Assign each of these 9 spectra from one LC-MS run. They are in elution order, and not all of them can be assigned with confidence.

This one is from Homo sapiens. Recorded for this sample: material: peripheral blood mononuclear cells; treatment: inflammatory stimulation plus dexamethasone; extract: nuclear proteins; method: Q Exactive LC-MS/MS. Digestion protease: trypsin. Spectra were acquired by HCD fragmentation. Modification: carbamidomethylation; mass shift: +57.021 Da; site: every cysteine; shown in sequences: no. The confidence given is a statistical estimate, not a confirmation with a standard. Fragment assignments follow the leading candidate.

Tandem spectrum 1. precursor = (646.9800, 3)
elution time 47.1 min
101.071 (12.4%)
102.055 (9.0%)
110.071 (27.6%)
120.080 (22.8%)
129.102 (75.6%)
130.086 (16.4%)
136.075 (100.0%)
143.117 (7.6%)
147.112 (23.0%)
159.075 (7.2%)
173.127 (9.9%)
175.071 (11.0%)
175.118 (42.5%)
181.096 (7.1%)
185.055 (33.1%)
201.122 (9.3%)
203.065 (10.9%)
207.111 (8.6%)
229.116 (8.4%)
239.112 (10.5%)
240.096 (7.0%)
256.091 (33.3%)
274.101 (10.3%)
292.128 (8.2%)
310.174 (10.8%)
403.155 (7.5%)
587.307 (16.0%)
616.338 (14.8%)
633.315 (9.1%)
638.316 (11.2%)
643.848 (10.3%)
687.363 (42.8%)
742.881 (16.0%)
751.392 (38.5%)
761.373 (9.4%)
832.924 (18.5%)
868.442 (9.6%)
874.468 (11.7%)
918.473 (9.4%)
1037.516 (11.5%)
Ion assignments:
ion	m/z
y1 +R	175.118
y6	616.338
y10²⁺	587.307
y11²⁺ +I	643.848
y12²⁺ +S	687.363
y13²⁺ +Q	751.392
y14²⁺ +Y	832.924
y15²⁺ +A	868.442
b2 +DS	203.065
b3 +A	274.101
y8-NH3	918.473
y13-NH3²⁺	742.881
b2-H2O	185.055
b3-H2O	256.091
a2	175.071
SA internal	159.075
SI-CO internal	173.127
SI internal	201.122
TH internal	239.112
YQ internal	292.128
Imm-Q	101.071
Imm-H	110.071
Imm-Y	136.075
Sequence: DSAYQSITHYRPVSASR at M+1
Posterior probability: 90%
PTMs: none; Molecular formula: C83H128N26O28; Neutral mass: 1937.918 Da (M+1 peak); Stretches of unproven order: D1-S2, T8-R11, P12-S16

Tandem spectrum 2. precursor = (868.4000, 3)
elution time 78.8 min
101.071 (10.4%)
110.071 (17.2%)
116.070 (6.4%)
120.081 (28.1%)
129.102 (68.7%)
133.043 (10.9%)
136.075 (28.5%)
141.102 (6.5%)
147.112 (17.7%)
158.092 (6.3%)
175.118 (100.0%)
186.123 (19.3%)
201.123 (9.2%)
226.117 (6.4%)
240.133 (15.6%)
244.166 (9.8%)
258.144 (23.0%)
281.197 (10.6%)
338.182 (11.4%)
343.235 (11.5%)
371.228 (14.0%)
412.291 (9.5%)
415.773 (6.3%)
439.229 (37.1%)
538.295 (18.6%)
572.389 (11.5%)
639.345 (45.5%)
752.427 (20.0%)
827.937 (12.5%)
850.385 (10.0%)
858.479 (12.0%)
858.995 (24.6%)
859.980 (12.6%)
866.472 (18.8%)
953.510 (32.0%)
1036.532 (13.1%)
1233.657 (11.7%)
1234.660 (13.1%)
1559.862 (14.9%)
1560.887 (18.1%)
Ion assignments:
ion	m/z
y1 +R	175.118
y2 +Y	338.182
y3 +T	439.229
y4 +V	538.295
y5 +T	639.345
y6 +I	752.427
y7 +N	866.472
y8 +S	953.510
b2 +GK	186.123
b4 +LI	412.291
y1-NH3	158.092
b3-H2O	281.197
b3-H2O²⁺	141.102
TV internal	201.123
Imm-Q	101.071
Imm-C(cam)	133.043
Imm-Y	136.075
Sequence: GKLIEAEDNMNCQM[Oxidation]SNITVTYR
Posterior probability: 55%
Other possibilities: GKLIEAEDNM[Oxidation]NCQMSNITVTYR (30%)
Localization is not certain.
Neutral mass: 2602.178 Da

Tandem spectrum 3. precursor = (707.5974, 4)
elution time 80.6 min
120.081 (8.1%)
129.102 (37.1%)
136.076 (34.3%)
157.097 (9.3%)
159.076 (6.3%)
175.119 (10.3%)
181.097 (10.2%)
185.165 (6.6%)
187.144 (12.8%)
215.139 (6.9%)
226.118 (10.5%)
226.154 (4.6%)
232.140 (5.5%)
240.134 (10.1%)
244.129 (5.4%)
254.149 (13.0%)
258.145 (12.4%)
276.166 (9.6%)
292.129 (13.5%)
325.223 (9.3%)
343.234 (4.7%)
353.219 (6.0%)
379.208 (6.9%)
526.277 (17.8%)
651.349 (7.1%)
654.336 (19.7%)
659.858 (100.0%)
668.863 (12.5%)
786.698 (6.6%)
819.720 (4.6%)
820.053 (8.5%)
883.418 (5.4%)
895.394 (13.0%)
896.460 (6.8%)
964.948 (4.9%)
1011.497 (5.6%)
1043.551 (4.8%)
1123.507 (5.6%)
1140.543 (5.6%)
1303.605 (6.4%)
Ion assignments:
ion	m/z
y1 +R	175.119
y2 +G	232.140
y3 +F	379.208
y4 +F	526.277
y5 +Q	654.336
y8 +DNK	1011.497
y9 +E	1140.543
y10 +Y	1303.605
y14²⁺	883.418
y15²⁺ +Y	964.948
y19³⁺	786.698
y20³⁺ +V	819.720
b2 +VG	157.097
b3 +T	258.145
y9-NH3	1123.507
b3-H2O	240.134
b4-H2O	353.219
a2	129.102
GT internal	159.076
TL-CO internal	187.144
TL internal	215.139
DK internal	244.129
Imm-F	120.081
Imm-Y	136.076
y20³⁺ isotope	820.053
Sequence: VGTLVGEDKYGNKYYEDNKQFFGR
Posterior probability: 99%
PTMs: none; Molecular formula: C128H187N33O40; Neutral mass: 2826.360 Da; Stretches of unproven order: V1-G2, G6-K9, G11-Y14, D17-K19

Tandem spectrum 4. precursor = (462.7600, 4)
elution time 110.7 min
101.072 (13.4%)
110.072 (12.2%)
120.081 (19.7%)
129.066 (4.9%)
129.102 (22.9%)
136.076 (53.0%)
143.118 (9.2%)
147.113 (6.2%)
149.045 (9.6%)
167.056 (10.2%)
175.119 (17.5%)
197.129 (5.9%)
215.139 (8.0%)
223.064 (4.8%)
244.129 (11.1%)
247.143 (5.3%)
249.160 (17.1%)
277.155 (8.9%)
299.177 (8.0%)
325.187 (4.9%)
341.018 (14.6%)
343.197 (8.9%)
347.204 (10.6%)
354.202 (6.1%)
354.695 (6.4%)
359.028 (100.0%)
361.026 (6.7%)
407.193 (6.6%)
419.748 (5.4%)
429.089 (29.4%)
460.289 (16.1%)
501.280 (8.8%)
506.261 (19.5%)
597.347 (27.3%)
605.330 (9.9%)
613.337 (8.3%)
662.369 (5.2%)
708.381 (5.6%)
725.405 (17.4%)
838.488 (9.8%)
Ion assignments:
ion	m/z
y1 +R	175.119
y3 +TA	347.204
y4 +L	460.289
y5 +H	597.347
y5²⁺	299.177
y6 +Q	725.405
y7 +L	838.488
y7²⁺	419.748
y8²⁺ +Y	501.280
b2 +KD	244.129
b3 +V	343.197
b4 +Y	506.261
b5 +V	605.330
y6-NH3	708.381
y6-H2O²⁺	354.202
y6-NH3²⁺	354.695
y10-NH3²⁺	613.337
b3-H2O	325.187
LT-H2O internal	197.129
LT internal	215.139
LY-CO internal	249.160
LY internal	277.155
Imm-Q	101.072
Imm-H	110.072
Imm-Y	136.076
Sequence: KDVYVQLYLQHLTAR at M+1
Posterior probability: 90%
PTMs: none; Molecular formula: C85H135N23O23; Neutral mass: 1847.011 Da (M+1 peak); Stretches of unproven order: K1-D2, Q6-L7, T13-A14

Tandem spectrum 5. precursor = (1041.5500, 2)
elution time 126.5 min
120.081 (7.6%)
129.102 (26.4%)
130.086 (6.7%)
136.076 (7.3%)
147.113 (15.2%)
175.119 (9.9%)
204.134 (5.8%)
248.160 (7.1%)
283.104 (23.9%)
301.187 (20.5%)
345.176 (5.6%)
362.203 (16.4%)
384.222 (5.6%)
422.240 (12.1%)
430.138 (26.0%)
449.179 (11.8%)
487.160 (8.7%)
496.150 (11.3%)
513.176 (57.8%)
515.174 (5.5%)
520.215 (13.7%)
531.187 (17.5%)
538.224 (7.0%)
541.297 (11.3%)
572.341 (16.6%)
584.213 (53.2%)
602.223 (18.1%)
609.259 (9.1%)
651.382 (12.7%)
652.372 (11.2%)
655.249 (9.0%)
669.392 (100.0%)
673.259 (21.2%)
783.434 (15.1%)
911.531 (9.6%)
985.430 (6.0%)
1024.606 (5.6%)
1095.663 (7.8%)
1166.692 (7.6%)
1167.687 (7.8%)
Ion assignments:
ion	m/z
y1 +K	147.113
y2 +T	248.160
y3 +N	362.203
y5 +PI	572.341
y6 +P	669.392
y7 +N	783.434
y8 +K	911.531
y9 +L	1024.606
y10 +A	1095.663
y11 +A	1166.692
y1-H2O	129.102
y1-NH3	130.086
y3-NH3	345.176
y6-H2O	651.382
y6-NH3	652.372
b3-H2O	283.104
AALQ internal	384.222
NPPI internal	422.240
y11 isotope	1167.687
Sequence: Q[Deamidated]GNMTAALQAALKNPPINTK
Posterior probability: 50%
Other possibilities: QGNMTAALQ[Deamidated]AALKNPPINTK (30%); QGN[Deamidated]MTAALQAALKNPPINTK (20%)
Localization is not certain.
Neutral mass: 2081.085 Da

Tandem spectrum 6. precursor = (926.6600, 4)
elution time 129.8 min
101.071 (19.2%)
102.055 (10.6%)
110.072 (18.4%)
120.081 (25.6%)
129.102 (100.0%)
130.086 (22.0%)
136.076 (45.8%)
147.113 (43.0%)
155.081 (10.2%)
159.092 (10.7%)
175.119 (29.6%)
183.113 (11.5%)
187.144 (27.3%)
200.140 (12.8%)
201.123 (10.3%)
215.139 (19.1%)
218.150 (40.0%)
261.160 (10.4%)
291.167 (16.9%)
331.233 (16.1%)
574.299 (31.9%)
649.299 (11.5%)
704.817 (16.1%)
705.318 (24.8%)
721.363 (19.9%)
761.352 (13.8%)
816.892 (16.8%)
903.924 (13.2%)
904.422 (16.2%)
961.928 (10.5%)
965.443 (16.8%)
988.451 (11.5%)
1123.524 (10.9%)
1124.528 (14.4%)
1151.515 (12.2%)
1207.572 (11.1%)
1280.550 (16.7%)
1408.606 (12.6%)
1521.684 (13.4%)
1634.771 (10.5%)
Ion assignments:
ion	m/z
y1 +K	147.113
y3 +SG	291.167
y5 +PW	574.299
y6 +F	721.363
y8 +ED	965.443
y10 +NK	1207.572
y14²⁺	816.892
y16²⁺ +SS	903.924
y26²⁺	1408.606
y1-H2O	129.102
y1-NH3	130.086
Imm-E	102.055
Imm-F	120.081
Imm-Y	136.076
Imm-W	159.092
y16²⁺ isotope	904.422
Sequence: IKQ[Deamidated]CLEDSDAGASNEYDSSPAAWNKEDFPWSGK
Posterior probability: 40%
Other possibilities: IKQCLEDSDAGASNEYDSSPAAWNKEDFPWSGK at M+1 (25%); IKQCLEDSDAGASN[Deamidated]EYDSSPAAWNKEDFPWSGK (25%)
Neutral mass: 3702.611 Da

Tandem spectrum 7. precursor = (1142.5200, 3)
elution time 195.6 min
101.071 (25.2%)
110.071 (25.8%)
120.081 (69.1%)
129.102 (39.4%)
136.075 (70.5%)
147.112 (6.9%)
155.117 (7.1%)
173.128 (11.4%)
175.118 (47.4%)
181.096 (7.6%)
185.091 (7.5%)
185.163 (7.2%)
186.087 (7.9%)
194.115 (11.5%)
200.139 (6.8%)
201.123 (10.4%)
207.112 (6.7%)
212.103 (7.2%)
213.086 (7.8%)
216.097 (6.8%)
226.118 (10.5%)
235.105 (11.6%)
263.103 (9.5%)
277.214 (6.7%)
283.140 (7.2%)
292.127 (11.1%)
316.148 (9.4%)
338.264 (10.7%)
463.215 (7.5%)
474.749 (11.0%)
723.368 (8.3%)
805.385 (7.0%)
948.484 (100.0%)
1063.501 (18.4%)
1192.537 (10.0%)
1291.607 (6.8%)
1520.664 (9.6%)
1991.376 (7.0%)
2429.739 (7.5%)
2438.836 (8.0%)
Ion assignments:
ion	m/z
y1 +R	175.118
y6	723.368
y8 +PQ	948.484
y8²⁺	474.749
y9 +D	1063.501
y10 +E	1192.537
y11 +V	1291.607
b2 +FS	235.105
b4 +LD	463.215
a2	207.112
SL-CO internal	173.128
DP-CO internal	185.091
QG internal	186.087
SL internal	201.123
DP internal	213.086
NT internal	216.097
PQ internal	226.118
YQ internal	292.127
SLD internal	316.148
Imm-Q	101.071
Imm-H	110.071
Imm-F	120.081
Imm-Y	136.075
Sequence: FSLDYQVITGGHYDVDCYVEDPQGNTIYR at M+1
Posterior probability: 90%
PTMs: only the fixed ones; Molecular formula: C152H218N38O51S; Neutral mass: 3424.538 Da (M+1 peak); Stretches of unproven order: F1-S2, L3-D4, Y5-Y18, P22-Q23, G24-Y28

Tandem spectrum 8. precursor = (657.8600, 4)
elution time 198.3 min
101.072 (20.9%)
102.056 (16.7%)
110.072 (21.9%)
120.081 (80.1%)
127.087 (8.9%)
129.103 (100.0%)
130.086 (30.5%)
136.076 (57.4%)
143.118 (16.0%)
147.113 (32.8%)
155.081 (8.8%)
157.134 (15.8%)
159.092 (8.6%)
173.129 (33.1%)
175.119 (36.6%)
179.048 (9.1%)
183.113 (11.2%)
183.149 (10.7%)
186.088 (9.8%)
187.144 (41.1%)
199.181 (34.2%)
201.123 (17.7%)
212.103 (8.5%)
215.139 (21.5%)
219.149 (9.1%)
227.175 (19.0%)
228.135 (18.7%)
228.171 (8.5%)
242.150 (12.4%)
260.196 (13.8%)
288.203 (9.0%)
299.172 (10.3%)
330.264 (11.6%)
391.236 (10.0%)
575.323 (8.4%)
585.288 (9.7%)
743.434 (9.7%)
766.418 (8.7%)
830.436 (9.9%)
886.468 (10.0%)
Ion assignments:
ion	m/z
y1 +K	147.113
y2 +L	260.196
y3 +M	391.236
y14²⁺	886.468
b3 +AGV	228.135
y1-H2O	129.103
y1-NH3	130.086
a2	101.072
LAN internal	299.172
Imm-H	110.072
Imm-Y	136.076
Sequence: AGVM[Oxidation]ALANLLQIQRHDDYLVMLK
Posterior probability: 60%
Neutral mass: 2627.411 Da

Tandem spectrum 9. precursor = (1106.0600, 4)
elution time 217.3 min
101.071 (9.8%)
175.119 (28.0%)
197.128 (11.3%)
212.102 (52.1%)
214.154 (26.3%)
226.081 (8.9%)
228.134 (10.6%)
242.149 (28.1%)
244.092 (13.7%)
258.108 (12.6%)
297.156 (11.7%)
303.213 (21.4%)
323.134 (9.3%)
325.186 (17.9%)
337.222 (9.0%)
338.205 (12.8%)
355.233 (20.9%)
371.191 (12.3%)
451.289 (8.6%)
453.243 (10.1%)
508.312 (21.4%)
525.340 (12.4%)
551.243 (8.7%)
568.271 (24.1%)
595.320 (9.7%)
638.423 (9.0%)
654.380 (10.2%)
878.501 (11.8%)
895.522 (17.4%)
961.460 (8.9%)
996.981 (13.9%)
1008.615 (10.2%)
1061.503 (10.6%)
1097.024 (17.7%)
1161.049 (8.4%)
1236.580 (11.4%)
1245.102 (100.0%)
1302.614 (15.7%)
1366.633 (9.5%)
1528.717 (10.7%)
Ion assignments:
ion	m/z
y1 +R	175.119
y2 +K	303.213
y4 +YE	595.320
y14²⁺	961.460
y15²⁺ +A	996.981
y16²⁺ +E	1061.503
y17²⁺ +A	1097.024
y18²⁺ +Q	1161.049
y20²⁺ +PA	1245.102
y21²⁺ +D	1302.614
y22²⁺ +Q	1366.633
y25²⁺ +PNI	1528.717
b2 +QI	242.149
b3 +L	355.233
b5 +LG	525.340
b6 +I	638.423
b8 +QE	895.522
b9 +L	1008.615
y20-NH3²⁺	1236.580
b3-H2O	337.222
b3-NH3	338.205
b4-NH3	451.289
b5-NH3	508.312
b8-NH3	878.501
a1	101.071
a2	214.154
PN internal	212.102
NE-H2O internal	226.081
LN internal	228.134
NE internal	244.092
QE internal	258.108
PAQ internal	297.156
PNI internal	325.186
IQE internal	371.191
PNIQ internal	453.243
PNIQD internal	568.271
Sequence: QILLGIQELLNEPNIQDPAQAEAYTIYCQNRVEYEKR at M+1
Posterior probability: 50%
Other possibilities: QILLGIQELLN[Deamidated]EPNIQDPAQAEAYTIYCQNRVEYEKR (35%); QILLGIQELLNEPN[Deamidated]IQDPAQAEAYTIYCQNRVEYEKR (5%)
Neutral mass: 4420.211 Da (M+1 peak)